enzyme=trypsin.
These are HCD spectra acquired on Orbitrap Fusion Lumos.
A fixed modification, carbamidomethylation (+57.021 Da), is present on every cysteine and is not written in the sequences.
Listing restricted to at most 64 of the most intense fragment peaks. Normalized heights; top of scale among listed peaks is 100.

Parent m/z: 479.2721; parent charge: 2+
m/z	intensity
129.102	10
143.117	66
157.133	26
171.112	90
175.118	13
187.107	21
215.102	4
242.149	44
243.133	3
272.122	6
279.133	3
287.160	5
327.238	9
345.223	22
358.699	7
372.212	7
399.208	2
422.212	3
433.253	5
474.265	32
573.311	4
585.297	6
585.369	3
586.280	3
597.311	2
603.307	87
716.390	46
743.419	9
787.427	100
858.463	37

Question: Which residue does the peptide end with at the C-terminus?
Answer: Arginine, R.

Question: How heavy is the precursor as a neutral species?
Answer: It comes to 956.530 Da, via (m/z − 1.00728) × 2.

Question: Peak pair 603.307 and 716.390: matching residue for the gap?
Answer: Subtraction gives 113.083, which matches the residue mass of leucine or isoleucine (L/I) (113.084).

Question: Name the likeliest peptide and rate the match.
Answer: {"VAAIEEGLR": 0.99}

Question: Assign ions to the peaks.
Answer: 175.118 -> y1 | 345.223 -> y3 | 474.265 -> y4 | 603.307 -> y5 | 716.390 -> y6 | 358.699 -> y6(2+) | 787.427 -> y7 | 858.463 -> y8 | 171.112 -> b2 | 242.149 -> b3 | 585.297 -> y5-H2O | 586.280 -> y5-NH3 | 143.117 -> a2 | 243.133 -> IE internal

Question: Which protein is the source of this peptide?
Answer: Adenosylmethionine-8-amino-7-oxononanoate aminotransferase (bioA, I7FDI4), residues 343 to 351.

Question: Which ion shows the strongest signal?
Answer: Peak m/z 787.427 -> y7: the last 7 residues (AIEEGLR), charge 1+.